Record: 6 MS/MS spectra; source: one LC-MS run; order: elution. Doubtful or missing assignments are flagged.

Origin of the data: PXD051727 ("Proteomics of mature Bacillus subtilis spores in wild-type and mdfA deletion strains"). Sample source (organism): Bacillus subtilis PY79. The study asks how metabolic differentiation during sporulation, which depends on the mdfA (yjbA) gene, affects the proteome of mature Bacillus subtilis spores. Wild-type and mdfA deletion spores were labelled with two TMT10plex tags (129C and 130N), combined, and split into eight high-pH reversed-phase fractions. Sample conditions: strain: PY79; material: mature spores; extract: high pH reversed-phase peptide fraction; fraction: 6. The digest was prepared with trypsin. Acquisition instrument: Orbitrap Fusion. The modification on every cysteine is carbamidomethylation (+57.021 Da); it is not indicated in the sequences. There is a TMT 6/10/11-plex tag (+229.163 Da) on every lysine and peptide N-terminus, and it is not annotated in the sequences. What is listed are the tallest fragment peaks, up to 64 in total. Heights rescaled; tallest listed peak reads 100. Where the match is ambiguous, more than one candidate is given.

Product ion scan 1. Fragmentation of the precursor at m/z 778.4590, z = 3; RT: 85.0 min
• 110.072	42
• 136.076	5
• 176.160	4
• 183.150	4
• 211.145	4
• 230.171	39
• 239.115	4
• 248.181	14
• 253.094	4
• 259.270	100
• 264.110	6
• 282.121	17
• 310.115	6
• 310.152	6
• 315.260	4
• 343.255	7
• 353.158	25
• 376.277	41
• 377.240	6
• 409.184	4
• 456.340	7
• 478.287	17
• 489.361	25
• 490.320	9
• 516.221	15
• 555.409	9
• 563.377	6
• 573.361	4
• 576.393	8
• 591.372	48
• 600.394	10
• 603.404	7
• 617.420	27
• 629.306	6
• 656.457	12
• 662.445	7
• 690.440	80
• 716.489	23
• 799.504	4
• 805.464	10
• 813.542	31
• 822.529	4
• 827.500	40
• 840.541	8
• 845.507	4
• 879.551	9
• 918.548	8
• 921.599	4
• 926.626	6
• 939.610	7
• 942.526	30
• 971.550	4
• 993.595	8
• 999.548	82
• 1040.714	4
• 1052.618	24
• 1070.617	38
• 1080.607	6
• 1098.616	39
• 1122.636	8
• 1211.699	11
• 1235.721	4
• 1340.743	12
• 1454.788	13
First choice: FTLVHN(+0.98)GVIENYVQLK (confidence 90%)
Modifications: deamidation on N6
Interpreted peaks:
• 110.072	42 Imm-H
• 136.076	5 Imm-Y
• 176.160	4 ?
• 183.150	4 ?
• 211.145	4 ?
• 230.171	39 intact tag
• 239.115	4 ?
• 248.181	14 ?
• 253.094	4 internal HN(+0.98)
• 259.270	100 ?
• 264.110	6 ?
• 282.121	17 ?
• 310.115	6 internal HN(+0.98)G
• 310.152	6 ?
• 315.260	4 ?
• 343.255	7 ?
• 353.158	25 ?
• 376.277	41 y1
• 377.240	6 b1
• 409.184	4 internal VHN(+0.98)G
• 456.340	7 ?
• 478.287	17 b2
• 489.361	25 y2
• 490.320	9 ?
• 516.221	15 ?
• 555.409	9 ?
• 563.377	6 a3
• 573.361	4 b3-H2O
• 576.393	8 ?
• 591.372	48 b3
• 600.394	10 y3-NH3
• 603.404	7 ?
• 617.420	27 y3
• 629.306	6 ?
• 656.457	12 ?
• 662.445	7 a4
• 690.440	80 b4
• 716.489	23 y4
• 799.504	4 a5
• 805.464	10 ?
• 813.542	31 ?
• 822.529	4 ?
• 827.500	40 b5
• 840.541	8 ?
• 845.507	4 ?
• 879.551	9 y5
• 918.548	8 ?
• 921.599	4 ?
• 926.626	6 ?
• 939.610	7 ?
• 942.526	30 b6
• 971.550	4 a7
• 993.595	8 y6
• 999.548	82 b7
• 1040.714	4 ?
• 1052.618	24 ?
• 1070.617	38 a8
• 1080.607	6 b8-H2O
• 1098.616	39 b8
• 1122.636	8 y7
• 1211.699	11 b9
• 1235.721	4 y8
• 1340.743	12 b10
• 1454.788	13 b11

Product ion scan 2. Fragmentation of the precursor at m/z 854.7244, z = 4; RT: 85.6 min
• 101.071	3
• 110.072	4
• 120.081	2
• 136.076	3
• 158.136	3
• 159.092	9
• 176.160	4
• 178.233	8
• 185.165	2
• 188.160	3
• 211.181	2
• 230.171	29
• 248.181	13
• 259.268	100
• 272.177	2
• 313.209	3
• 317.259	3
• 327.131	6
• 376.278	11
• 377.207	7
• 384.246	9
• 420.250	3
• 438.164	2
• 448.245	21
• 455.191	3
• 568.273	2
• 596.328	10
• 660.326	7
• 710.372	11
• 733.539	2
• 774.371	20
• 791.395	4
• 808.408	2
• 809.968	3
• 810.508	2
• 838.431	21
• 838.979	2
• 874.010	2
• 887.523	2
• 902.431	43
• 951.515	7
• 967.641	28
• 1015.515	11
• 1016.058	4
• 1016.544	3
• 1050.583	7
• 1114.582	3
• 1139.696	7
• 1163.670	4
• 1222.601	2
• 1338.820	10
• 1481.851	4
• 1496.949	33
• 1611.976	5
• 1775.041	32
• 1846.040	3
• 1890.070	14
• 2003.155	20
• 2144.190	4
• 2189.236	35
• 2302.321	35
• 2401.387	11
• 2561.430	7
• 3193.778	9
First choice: M(+15.99)APN(+0.98)NQLVIWLDYDKGDSFKK (confidence 95%)
Modifications: oxidation on M1 and deamidation on N4
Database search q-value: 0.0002
Interpreted peaks:
• 101.071	3 Imm-Q
• 110.072	4 ?
• 120.081	2 Imm-F
• 136.076	3 Imm-Y
• 158.136	3 ?
• 159.092	9 Imm-W
• 176.160	4 ?
• 178.233	8 ?
• 185.165	2 ?
• 188.160	3 ?
• 211.181	2 ?
• 230.171	29 intact tag
• 248.181	13 ?
• 259.268	100 ?
• 272.177	2 ?
• 313.209	3 ?
• 317.259	3 ?
• 327.131	6 internal PN(+0.98)N
• 376.278	11 y1
• 377.207	7 b1
• 384.246	9 b2-CH4SO
• 420.250	3 a2
• 438.164	2 ?
• 448.245	21 b2
• 455.191	3 internal PN(+0.98)NQ
• 568.273	2 internal PN(+0.98)NQL
• 596.328	10 b4-CH4SO
• 660.326	7 b4
• 710.372	11 b5-CH4SO
• 733.539	2 y2
• 774.371	20 b5
• 791.395	4 ?
• 808.408	2 ?
• 809.968	3 ?
• 810.508	2 ?
• 838.431	21 b6-CH4SO
• 838.979	2 ?
• 874.010	2 ?
• 887.523	2 ?
• 902.431	43 b6
• 951.515	7 b7-CH4SO
• 967.641	28 y4
• 1015.515	11 b7
• 1016.058	4 ?
• 1016.544	3 ?
• 1050.583	7 b8-CH4SO
• 1114.582	3 b8
• 1139.696	7 y6
• 1163.670	4 b9-CH4SO
• 1222.601	2 ?
• 1338.820	10 ?
• 1481.851	4 ?
• 1496.949	33 y7
• 1611.976	5 y8
• 1775.041	32 y9
• 1846.040	3 ?
• 1890.070	14 y10
• 2003.155	20 y11
• 2144.190	4 ?
• 2189.236	35 y12
• 2302.321	35 y13
• 2401.387	11 y14
• 2561.430	7 ?
• 3193.778	9 ?

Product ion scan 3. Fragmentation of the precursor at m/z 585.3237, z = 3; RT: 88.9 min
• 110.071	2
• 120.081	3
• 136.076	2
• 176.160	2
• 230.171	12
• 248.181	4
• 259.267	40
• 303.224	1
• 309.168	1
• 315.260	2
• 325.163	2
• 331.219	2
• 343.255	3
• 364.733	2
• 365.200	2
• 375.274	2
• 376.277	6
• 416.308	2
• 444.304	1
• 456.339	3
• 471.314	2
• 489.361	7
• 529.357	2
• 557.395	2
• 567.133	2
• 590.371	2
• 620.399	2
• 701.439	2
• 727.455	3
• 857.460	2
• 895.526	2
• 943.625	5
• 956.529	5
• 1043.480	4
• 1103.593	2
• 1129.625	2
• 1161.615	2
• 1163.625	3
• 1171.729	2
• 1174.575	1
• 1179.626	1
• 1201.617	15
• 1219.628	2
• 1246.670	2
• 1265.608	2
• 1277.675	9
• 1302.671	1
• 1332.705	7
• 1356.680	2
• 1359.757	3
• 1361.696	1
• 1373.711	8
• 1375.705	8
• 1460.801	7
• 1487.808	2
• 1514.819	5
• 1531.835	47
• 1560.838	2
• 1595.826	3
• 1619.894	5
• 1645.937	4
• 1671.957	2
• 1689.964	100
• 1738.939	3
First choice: TLM(+15.99)FNIYDLK plus a sodium ion in place of a proton (+21.982 Da), site not determined (confidence 35%)
Interpreted peaks:
• 110.071	2 ?
• 120.081	3 Imm-F
• 136.076	2 Imm-Y
• 176.160	2 ?
• 230.171	12 intact tag
• 248.181	4 ?
• 259.267	40 ?
• 303.224	1 a1
• 309.168	1 ?
• 315.260	2 ?
• 325.163	2 ?
• 331.219	2 b1
• 343.255	3 ?
• 364.733	2 ?
• 365.200	2 ?
• 375.274	2 ?
• 376.277	6 y1
• 416.308	2 a2
• 444.304	1 b2
• 456.339	3 ?
• 471.314	2 ?
• 489.361	7 y2
• 529.357	2 ?
• 557.395	2 ?
• 567.133	2 ?
• 590.371	2 ?
• 620.399	2 ?
• 701.439	2 ?
• 727.455	3 ?
• 857.460	2 ?
• 895.526	2 ?
• 943.625	5 ?
• 956.529	5 ?
• 1043.480	4 ?
• 1103.593	2 ?
• 1129.625	2 ?
• 1161.615	2 ?
• 1163.625	3 y7
• 1171.729	2 ?
• 1174.575	1 ?
• 1179.626	1 ?
• 1201.617	15 b8-CH4SO
• 1219.628	2 ?
• 1246.670	2 y8-CH4SO
• 1265.608	2 b8
• 1277.675	9 ?
• 1302.671	1 ?
• 1332.705	7 ?
• 1356.680	2 ?
• 1359.757	3 y9-CH4SO
• 1361.696	1 ?
• 1373.711	8 ?
• 1375.705	8 ?
• 1460.801	7 ?
• 1487.808	2 ?
• 1514.819	5 ?
• 1531.835	47 ?
• 1560.838	2 ?
• 1595.826	3 ?
• 1619.894	5 ?
• 1645.937	4 ?
• 1671.957	2 ?
• 1689.964	100 ?
• 1738.939	3 ?

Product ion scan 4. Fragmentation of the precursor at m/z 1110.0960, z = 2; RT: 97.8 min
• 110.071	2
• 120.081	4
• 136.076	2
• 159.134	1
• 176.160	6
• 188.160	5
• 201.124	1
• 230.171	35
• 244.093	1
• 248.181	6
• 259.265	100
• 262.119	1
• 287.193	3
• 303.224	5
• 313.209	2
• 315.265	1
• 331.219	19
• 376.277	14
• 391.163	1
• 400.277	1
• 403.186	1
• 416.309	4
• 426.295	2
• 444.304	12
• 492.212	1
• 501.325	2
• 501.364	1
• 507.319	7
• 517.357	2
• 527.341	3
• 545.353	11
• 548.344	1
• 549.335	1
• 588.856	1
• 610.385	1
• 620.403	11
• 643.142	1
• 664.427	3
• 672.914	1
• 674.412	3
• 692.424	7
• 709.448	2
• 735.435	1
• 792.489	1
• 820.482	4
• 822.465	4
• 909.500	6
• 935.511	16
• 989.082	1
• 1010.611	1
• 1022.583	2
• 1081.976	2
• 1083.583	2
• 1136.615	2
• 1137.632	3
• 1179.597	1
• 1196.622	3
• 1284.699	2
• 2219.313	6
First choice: TITFQDFNLSSDLMK via the M+1 peak (confidence 99%)
Modifications: only the fixed ones
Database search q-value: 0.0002
Interpreted peaks:
• 110.071	2 ?
• 120.081	4 Imm-F
• 136.076	2 ?
• 159.134	1 ?
• 176.160	6 ?
• 188.160	5 ?
• 201.124	1 internal LS
• 230.171	35 intact tag
• 244.093	1 internal QD
• 248.181	6 ?
• 259.265	100 ?
• 262.119	1 internal FN
• 287.193	3 ?
• 303.224	5 a1
• 313.209	2 ?
• 315.265	1 ?
• 331.219	19 b1
• 376.277	14 y1
• 391.163	1 internal FQD
• 400.277	1 ?
• 403.186	1 internal LSSD
• 416.309	4 a2
• 426.295	2 b2-H2O
• 444.304	12 b2
• 492.212	1 internal TFQD
• 501.325	2 ?
• 501.364	1 ?
• 507.319	7 y2
• 517.357	2 a3
• 527.341	3 b3-H2O
• 545.353	11 b3
• 548.344	1 ?
• 549.335	1 ?
• 588.856	1 ?
• 610.385	1 ?
• 620.403	11 y3
• 643.142	1 ?
• 664.427	3 a4
• 672.914	1 ?
• 674.412	3 b4-H2O
• 692.424	7 b4
• 709.448	2 ?
• 735.435	1 y4
• 792.489	1 a5
• 820.482	4 b5
• 822.465	4 y5
• 909.500	6 y6
• 935.511	16 b6
• 989.082	1 ?
• 1010.611	1 ?
• 1022.583	2 y7
• 1081.976	2 ?
• 1083.583	2 ?
• 1136.615	2 y8
• 1137.632	3 ?
• 1179.597	1 b8-NH3
• 1196.622	3 b8
• 1284.699	2 ?
• 2219.313	6 ?

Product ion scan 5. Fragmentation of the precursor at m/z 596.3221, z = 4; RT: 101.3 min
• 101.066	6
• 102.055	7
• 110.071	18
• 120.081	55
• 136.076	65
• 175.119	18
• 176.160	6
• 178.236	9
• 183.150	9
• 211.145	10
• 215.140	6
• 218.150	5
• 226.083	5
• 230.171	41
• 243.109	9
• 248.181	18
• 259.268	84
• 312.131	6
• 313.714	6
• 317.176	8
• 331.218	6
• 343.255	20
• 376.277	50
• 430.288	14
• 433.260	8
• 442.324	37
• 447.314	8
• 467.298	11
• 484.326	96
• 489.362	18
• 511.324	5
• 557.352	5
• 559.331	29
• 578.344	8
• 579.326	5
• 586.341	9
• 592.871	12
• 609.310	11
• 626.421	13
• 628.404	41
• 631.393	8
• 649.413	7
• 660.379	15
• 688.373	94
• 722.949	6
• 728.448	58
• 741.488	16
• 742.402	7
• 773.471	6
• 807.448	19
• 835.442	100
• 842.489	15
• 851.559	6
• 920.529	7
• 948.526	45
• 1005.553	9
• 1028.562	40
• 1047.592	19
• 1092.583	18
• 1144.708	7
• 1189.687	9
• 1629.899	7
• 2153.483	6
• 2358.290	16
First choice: TVEEFIVNQSYNPFPLVR via the M+1 peak (confidence 90%) / TVEEFIVN(+0.98)QSYNPFPLVR (confidence 5%)
A deamidated peptide is hard to tell from a heavier isotope of the unmodified one.
Modifications: only the fixed ones
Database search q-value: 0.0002
Interpreted peaks (best match):
• 101.066	6 ?
• 102.055	7 Imm-E
• 110.071	18 ?
• 120.081	55 Imm-F
• 136.076	65 Imm-Y
• 175.119	18 y1
• 176.160	6 ?
• 178.236	9 ?
• 183.150	9 internal PL-CO
• 211.145	10 internal PL
• 215.140	6 ?
• 218.150	5 ?
• 226.083	5 ?
• 230.171	41 intact tag
• 243.109	9 internal NQ
• 248.181	18 ?
• 259.268	84 ?
• 312.131	6 ?
• 313.714	6 ?
• 317.176	8 ?
• 331.218	6 b1
• 343.255	20 ?
• 376.277	50 ?
• 430.288	14 b2
• 433.260	8 ?
• 442.324	37 ?
• 447.314	8 ?
• 467.298	11 y4-NH3
• 484.326	96 y4
• 489.362	18 ?
• 511.324	5 ?
• 557.352	5 ?
• 559.331	29 b3
• 578.344	8 ?
• 579.326	5 ?
• 586.341	9 ?
• 592.871	12 ?
• 609.310	11 ?
• 626.421	13 ?
• 628.404	41 ?
• 631.393	8 y5
• 649.413	7 ?
• 660.379	15 a4
• 688.373	94 b4
• 722.949	6 ?
• 728.448	58 y6
• 741.488	16 ?
• 742.402	7 ?
• 773.471	6 ?
• 807.448	19 a5
• 835.442	100 b5
• 842.489	15 y7
• 851.559	6 ?
• 920.529	7 a6
• 948.526	45 b6
• 1005.553	9 y8
• 1028.562	40 ?
• 1047.592	19 b7
• 1092.583	18 y9
• 1144.708	7 ?
• 1189.687	9 ?
• 1629.899	7 ?
• 2153.483	6 ?
• 2358.290	16 ?

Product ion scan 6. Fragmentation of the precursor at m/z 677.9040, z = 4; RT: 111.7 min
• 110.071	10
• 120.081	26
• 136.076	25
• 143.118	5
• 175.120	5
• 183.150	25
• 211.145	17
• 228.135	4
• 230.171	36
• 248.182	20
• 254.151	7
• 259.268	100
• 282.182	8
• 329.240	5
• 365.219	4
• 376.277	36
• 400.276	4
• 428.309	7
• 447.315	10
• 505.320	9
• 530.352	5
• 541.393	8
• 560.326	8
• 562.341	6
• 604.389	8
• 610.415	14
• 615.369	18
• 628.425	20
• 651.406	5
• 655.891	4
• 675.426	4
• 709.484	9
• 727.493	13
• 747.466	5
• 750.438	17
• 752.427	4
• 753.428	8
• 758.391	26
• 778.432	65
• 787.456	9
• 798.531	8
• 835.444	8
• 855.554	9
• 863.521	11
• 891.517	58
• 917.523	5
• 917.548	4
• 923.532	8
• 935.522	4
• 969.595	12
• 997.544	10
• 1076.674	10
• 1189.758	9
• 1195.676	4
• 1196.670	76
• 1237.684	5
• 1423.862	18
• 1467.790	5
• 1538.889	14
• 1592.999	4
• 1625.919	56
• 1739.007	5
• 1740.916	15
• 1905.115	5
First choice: VVISVAGNISDSFIKDVEK via the M+1 peak (confidence 99%)
Modifications: only the fixed ones
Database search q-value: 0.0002
Interpreted peaks:
• 110.071	10 ?
• 120.081	26 Imm-F
• 136.076	25 ?
• 143.118	5 ?
• 175.120	5 ?
• 183.150	25 ?
• 211.145	17 ?
• 228.135	4 internal VAG
• 230.171	36 intact tag
• 248.182	20 ?
• 254.151	7 ?
• 259.268	100 ?
• 282.182	8 ?
• 329.240	5 b1
• 365.219	4 ?
• 376.277	36 y1
• 400.276	4 ?
• 428.309	7 b2
• 447.315	10 ?
• 505.320	9 y2
• 530.352	5 ?
• 541.393	8 b3
• 560.326	8 ?
• 562.341	6 ?
• 604.389	8 y3
• 610.415	14 b4-H2O
• 615.369	18 ?
• 628.425	20 b4
• 651.406	5 ?
• 655.891	4 ?
• 675.426	4 ?
• 709.484	9 b5-H2O
• 727.493	13 b5
• 747.466	5 ?
• 750.438	17 ?
• 752.427	4 ?
• 753.428	8 ?
• 758.391	26 ?
• 778.432	65 ?
• 787.456	9 ?
• 798.531	8 b6
• 835.444	8 ?
• 855.554	9 b7
• 863.521	11 ?
• 891.517	58 ?
• 917.523	5 ?
• 917.548	4 ?
• 923.532	8 ?
• 935.522	4 ?
• 969.595	12 b8
• 997.544	10 ?
• 1076.674	10 y5
• 1189.758	9 y6
• 1195.676	4 ?
• 1196.670	76 ?
• 1237.684	5 ?
• 1423.862	18 y8
• 1467.790	5 ?
• 1538.889	14 y9
• 1592.999	4 ?
• 1625.919	56 y10
• 1739.007	5 y11
• 1740.916	15 ?
• 1905.115	5 ?